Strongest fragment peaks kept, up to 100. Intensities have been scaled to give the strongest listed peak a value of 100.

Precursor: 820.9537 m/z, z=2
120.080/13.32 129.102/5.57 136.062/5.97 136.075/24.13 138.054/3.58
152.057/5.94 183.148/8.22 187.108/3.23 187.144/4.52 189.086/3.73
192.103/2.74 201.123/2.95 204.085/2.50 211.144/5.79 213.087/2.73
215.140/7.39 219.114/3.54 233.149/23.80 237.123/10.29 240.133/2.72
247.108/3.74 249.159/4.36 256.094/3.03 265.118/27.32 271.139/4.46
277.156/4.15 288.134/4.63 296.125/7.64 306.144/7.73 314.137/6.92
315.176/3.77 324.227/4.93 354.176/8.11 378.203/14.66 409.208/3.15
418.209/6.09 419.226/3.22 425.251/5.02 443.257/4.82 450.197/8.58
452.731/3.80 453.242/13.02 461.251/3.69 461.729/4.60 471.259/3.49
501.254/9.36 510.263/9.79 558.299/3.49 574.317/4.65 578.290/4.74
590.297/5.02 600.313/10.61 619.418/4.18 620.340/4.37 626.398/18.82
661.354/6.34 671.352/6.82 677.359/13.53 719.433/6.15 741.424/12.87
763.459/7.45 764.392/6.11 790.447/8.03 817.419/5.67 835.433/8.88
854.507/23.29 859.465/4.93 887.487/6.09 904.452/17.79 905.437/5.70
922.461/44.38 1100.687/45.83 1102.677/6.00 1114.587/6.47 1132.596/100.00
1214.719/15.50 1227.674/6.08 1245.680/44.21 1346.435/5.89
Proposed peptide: TSNFKVSASPLLYTL, high
Molecular formula: C76H121N17O23; Calculated monoisotopic mass: 1639.8821 Da; Precursor error: +6.5 ppm; Explained intensity: 58%; Backbone bonds with an ion: 11 of 14; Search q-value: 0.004; Source protein: Transferrin receptor protein 1 (TFRC, P02786); Location: 491-505; Order not fixed by the main ion series: T1-S2, N3-F4, T14-L15
Ion assignments: 1132.596 -> b(11), 922.461 -> b(9), 1245.680 -> b(12), 265.118 -> internal YT, 136.075 -> imm Y, 233.149 -> y(2), 904.452 -> b(9)-H2O, 378.203 -> y(3)-H2O, 677.359 -> b(6), 120.080 -> imm F, 237.123 -> internal YT-CO, 510.263 -> b(10)^2, 501.254 -> b(10)-H2O^2, 835.433 -> b(8), 450.197 -> b(4), 183.148 -> internal PL-CO, 215.140 -> y(2)-H2O, 1114.587 -> b(11)-H2O, 719.433 -> y(6), 764.392 -> b(7), 1227.674 -> b(12)-H2O, 211.144 -> internal PL, 905.437 -> b(9)-NH3, 817.419 -> b(8)-H2O, 324.227 -> internal PLL, 578.290 -> b(5), 461.729 -> b(9)^2, 249.159 -> internal LY-CO, 277.156 -> internal LY, 452.731 -> b(9)-H2O^2, 247.108 -> internal YT-H2O, 189.086 -> b(2), 187.108 -> internal VS

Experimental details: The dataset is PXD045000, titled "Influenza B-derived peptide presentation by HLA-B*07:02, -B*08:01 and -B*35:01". The biological source of the sample is Homo sapiens. Recorded for this sample: strain: C1R.B*35:01; material: B-lymphoblastoid cells; genotype: transfected with HLA-B*35:01; treatment: uninfected; extract: HLA class I peptides immunopurified with W6/32 antibody; fraction: pool 7. A protease was not used on the sample before the peptides were measured. Spectra from Q Exactive.